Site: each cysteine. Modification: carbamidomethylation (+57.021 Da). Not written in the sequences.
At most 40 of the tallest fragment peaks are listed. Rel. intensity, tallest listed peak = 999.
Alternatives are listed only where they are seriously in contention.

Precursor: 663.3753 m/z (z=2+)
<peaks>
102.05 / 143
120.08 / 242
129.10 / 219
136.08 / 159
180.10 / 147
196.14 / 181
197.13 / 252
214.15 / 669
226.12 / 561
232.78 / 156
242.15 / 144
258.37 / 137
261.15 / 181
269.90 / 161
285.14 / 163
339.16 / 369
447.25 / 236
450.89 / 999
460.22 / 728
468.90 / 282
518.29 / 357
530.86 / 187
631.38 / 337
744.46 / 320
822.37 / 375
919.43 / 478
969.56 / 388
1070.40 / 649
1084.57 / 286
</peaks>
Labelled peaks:
261.15 → y(2)
447.25 → y(4)
518.29 → y(5)
631.38 → y(6)
744.46 → y(7)
969.56 → y(9)
242.15 → b(2)
129.10 → y(1)-H2O
339.16 → b(3)-H2O
214.15 → a(2)
Peptide: QIDPQILASVNK (99%)
Mods: none
Formula: C58H100N16O19
Calculated mass: 1324.7351 Da
Explained intensity: 34%
Bonds covered: 7 of 11
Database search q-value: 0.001
Neutral mass: 1324.736 Da
Residues the ladder does not order: Q1-I2, P4-Q5, S9-V10, N11-K12

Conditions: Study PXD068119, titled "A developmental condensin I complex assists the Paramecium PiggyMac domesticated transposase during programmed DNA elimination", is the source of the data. Species sampled: Paramecium tetraurelia. The study asks how the Paramecium PiggyMac (Pgm) domesticated transposase and its PgmL partners are targeted during programmed DNA elimination. Proximity labelling proteomes of Pgm and PgmL4a revealed condensin I subunits, and immunoprecipitations of a developmental condensin tested its physical links to the cleavage machinery. Protease used: trypsin. Acquired on timsTOF Pro 2.